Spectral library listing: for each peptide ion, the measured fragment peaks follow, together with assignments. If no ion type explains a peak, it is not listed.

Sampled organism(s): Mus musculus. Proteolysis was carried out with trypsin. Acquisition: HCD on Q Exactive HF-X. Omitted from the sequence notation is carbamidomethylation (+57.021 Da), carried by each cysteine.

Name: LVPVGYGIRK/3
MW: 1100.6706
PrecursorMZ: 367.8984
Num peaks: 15
129.102 17 y1-H2O+
130.086 7 y1-NH3+
136.076 15 immonium Y
147.113 11 y1+
185.165 100 a2+
213.160 23 b2+
254.150 16 int. PVG
297.181 34 y8+++
347.205 13 y6++
396.739 12 y7++
445.267 45 y8++
473.324 12 y4+
636.382 6 y5+
693.404 81 y6+
792.472 28 y7+
P(correct): 99%